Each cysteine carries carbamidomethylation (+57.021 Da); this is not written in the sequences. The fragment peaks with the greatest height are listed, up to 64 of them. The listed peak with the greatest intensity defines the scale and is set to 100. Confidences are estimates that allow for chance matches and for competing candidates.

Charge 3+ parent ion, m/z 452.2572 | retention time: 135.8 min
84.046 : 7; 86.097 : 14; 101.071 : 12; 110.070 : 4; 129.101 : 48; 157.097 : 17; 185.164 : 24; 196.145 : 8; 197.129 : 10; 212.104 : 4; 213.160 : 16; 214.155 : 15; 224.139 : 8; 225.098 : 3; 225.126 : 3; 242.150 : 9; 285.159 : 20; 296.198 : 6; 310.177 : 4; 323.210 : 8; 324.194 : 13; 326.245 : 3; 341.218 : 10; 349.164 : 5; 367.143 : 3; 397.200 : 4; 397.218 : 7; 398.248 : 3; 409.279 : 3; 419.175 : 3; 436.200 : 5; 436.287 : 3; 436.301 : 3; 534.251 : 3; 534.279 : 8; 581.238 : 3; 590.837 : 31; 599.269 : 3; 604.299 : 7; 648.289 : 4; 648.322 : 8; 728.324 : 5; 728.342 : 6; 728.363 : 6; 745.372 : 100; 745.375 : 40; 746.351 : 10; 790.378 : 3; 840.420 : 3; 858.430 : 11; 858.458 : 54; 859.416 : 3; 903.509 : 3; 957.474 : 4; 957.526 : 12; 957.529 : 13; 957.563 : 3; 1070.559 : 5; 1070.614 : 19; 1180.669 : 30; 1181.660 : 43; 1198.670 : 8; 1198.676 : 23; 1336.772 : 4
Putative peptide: GVQLVLPNHSYK
Match confidence: confident
Modified residues: none | Elemental formula: C62H99N17O17 | Intensity explained: 71% | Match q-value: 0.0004 | Observed mass: 1353.750 Da
Interpreted peaks: imm Q-NH3 = 84.05 | imm L/I = 86.10 | imm Q = 101.07 | imm H = 110.07 | a2 = 129.10 | b2 = 157.10 | int. LV-CO = 185.16 | int. PN = 212.10 | int. LV = 213.16 | int. QL-CO = 214.16 | int. HS = 225.10 | int. QL = 242.15 | b3 = 285.16 | y2 = 310.18 | int. LVL = 326.25 | int. VQL = 341.22 | int. PNH = 349.16 | y3 = 397.22 | b4 = 398.25 | int. PNHS = 436.20 | y4 = 534.28 | y10-H2O(2+) = 590.84 | int. PNHSY = 599.27 | y5 = 648.32 | y6-NH3 = 728.34 | y6 = 745.37 | y7 = 858.46 | y8 = 957.53 | y9 = 1070.61 | y10-H2O = 1180.67 | y10-NH3 = 1181.66 | y10 = 1198.67

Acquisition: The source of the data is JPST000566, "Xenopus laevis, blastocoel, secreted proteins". The sample originates from Xenopus laevis. Protease used: trypsin.